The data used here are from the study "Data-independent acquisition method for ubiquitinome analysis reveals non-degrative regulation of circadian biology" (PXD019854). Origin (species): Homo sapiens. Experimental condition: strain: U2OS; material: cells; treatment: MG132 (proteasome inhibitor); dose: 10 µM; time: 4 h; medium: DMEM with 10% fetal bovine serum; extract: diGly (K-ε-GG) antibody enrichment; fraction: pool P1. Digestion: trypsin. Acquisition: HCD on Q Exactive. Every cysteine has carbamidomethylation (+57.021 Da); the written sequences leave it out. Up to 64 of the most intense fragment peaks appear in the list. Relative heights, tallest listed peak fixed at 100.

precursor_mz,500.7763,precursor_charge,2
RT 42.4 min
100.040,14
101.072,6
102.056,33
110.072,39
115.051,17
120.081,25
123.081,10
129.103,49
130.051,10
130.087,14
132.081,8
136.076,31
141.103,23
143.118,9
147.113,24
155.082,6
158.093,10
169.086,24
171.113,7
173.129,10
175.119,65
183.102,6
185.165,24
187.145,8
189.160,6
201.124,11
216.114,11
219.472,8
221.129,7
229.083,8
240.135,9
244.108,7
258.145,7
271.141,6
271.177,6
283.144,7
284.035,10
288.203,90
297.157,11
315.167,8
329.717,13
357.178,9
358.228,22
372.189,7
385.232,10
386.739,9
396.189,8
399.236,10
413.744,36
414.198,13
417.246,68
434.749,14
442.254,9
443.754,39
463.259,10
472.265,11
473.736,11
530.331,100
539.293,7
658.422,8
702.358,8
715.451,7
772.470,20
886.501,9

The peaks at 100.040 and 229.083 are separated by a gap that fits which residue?
Measured gap 129.043 versus residue mass 129.043: a match to glutamate (E).

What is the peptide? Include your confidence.
1. [Acetyl]-GEK[GG]LELR (confident)

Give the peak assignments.
y1 175.119; y2 288.203; y3 417.246; y4 530.331; y5 772.470; y5^2 386.739; b1 100.040; b2 229.083; b5^2 357.178; y1-NH3 158.093; y2-NH3 271.177; y3-H2O 399.236; y6-H2O^2 442.254; imm. E 102.056

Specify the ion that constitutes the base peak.
The ion at m/z 530.331 is y4, corresponding to the last 4 residues (LELR), charge 1+.

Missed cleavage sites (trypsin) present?
None.

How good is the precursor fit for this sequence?
Calculated m/z 500.7747 implies an error of +3.1 ppm.

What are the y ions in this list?
y1, y2, y3, y4 and y5.